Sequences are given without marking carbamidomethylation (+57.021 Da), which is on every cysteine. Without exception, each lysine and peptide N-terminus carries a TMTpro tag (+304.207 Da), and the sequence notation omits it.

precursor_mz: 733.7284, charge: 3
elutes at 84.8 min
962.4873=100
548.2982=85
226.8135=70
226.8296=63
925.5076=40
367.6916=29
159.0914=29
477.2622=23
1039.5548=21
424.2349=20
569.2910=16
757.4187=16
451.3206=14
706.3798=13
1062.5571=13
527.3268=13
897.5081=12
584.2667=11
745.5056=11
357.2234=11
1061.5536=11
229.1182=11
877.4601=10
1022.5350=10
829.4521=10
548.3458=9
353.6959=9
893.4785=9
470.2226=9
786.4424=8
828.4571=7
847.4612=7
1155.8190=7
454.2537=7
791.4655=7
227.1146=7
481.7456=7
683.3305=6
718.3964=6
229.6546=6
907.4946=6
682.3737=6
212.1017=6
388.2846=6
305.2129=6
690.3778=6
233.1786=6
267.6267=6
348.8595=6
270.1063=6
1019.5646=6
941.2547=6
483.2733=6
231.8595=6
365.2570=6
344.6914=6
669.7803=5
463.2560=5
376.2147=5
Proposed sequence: GDAWIDVVNPATEAVIS(-h2o)R
Assignment confidence: probable
Runners-up: nothing close
PTMs: dehydration on S17 | Formula: C92[13C]7H156N24[15N]2O30 | Theoretical neutral mass: 2198.1656 Da | Precursor error: -1.0 ppm | Explained intensity: 52% | Bond coverage: 11 of 17 | Precursor neutral mass: 2198.163 Da | Residues whose order the peaks leave open: G1-D2, W4-I5, T12-E13, A14-V15, I16-R18
What each peak is: 159.0914 W immonium, 212.1017 int. NP, 227.1146 y2-NH3, 229.1182 int. ID, 305.2129 tag ion, 357.2234 y3, 454.2537 y9-H2O++, 463.2560 y9++, 470.2226 int. PATEA, 477.2622 b2, 527.3268 y5, 548.2982 b3, 569.2910 int. PATEAV, 757.4187 y7, 828.4571 y8, 829.4521 b5-H2O, 847.4612 b5, 907.4946 y9-H2O, 925.5076 y9, 962.4873 b6, 1039.5548 y10, 1061.5536 b7, 1062.5571 b7 isotope

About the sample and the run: Proteolytic enzyme: trypsin. The instrument was Orbitrap Fusion Lumos.